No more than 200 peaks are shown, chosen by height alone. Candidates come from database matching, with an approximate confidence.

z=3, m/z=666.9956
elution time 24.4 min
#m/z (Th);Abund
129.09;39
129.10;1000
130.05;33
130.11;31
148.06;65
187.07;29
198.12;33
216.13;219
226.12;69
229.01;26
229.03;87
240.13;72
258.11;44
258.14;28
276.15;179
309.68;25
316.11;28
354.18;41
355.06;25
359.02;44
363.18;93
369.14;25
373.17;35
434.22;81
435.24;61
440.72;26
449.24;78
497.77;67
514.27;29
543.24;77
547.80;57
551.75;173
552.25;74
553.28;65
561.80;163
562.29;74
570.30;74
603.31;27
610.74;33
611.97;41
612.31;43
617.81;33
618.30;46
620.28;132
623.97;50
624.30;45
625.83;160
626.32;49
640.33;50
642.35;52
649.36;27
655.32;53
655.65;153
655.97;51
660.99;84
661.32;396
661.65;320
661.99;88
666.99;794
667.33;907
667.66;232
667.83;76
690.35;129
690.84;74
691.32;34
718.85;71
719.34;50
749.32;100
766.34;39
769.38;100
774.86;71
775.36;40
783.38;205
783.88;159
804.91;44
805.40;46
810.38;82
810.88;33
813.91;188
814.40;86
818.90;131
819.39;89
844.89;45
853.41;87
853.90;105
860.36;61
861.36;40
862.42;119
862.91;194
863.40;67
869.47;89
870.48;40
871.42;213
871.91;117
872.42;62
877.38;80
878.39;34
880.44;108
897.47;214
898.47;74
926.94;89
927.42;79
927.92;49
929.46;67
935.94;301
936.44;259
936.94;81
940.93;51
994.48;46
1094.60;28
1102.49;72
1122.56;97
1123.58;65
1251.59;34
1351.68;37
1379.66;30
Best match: KEDLRPSAPQQEGEASKE - very strong, 99%
Elemental formula: C82H135N25O33
Monoisotopic mass: 1997.9654 Da
Share of listed intensity explained: 72%
Backbone bonds with an ion: 14 of 17
Order not fixed by the main ion series: L4-R5, P6-A8
Identified fragments: parent^3 iso1 667.33, parent^3 666.99, parent-NH3^3 661.32, parent-NH3^3 iso1 661.65, y(17)^2 935.94, y(17)^2 iso1 936.44, parent^3 iso2 667.66, int(SK) 216.13, b(8) 897.47, y(16)^2 871.42, b(14)^2 783.38, y(16)-NH3^2 862.91, y(15)^2 813.91, y(2) 276.15, y(10)^2 551.75, b(10)^2 561.80, b(11)^2 625.83, b(14)^2 iso1 783.88, y(6) 620.28, b(15)^2 818.90, b(12)^2 690.35, b(16)^2 862.42, b(8)-NH3 880.44, b(16)-NH3^2 853.90, y(7) 749.32, b(10) 1122.56, y(3) 363.18, y(17)-H2O^2 926.94, parent-NH3^3 iso2 661.99, b(16)-H2O^2 853.41, parent-H2O^3 660.99, b(15)-NH3^2 810.38, y(4) 434.22, y(17)^2 iso2 936.94, y(8) 877.38, y(17)-NH3^2 927.42, b(8)^2 449.24, y(10)-NH3^2 543.24, b(10)^2 iso1 562.29, y(10)^2 iso1 552.25, b(12)^2 iso1 690.84, b(2)-H2O 240.13, y(10) 1102.49, b(13)^2 718.85, b(14)-NH3^2 774.86, int(PQ) 226.12, b(9)^2 497.77, y(1) 148.06, b(10)-NH3^2 553.28, y(8)-NH3 860.36, b(5) 642.35, b(11)^2 iso1 626.32, y(17)-NH3^2 iso1 927.92, y(15)-NH3^2 805.40, y(17)^3 624.30, int(QE) 258.11, y(15)-H2O^2 804.91, int(PQQ) 354.18, y(8)-NH3 iso1 861.36, b(14)-NH3^2 iso1 775.36, a(12) 1351.68, b(3) 373.17, b(15)-NH3^2 iso1 810.88, y(1)-H2O 130.05, int(PQ-CO) 198.12, b(12) 1379.66, int(EG) 187.07, int(EGE) 316.11, b(2) 258.14, b(8)-NH3^2 440.72

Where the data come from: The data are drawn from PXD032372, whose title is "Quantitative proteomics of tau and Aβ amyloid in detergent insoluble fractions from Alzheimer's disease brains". Sampled organism(s): Homo sapiens. Sample details: material: frontal cortex; clinical group: Alzheimer's disease. Digestion was done with Lys-N. Acquired on Orbitrap Eclipse with HCD.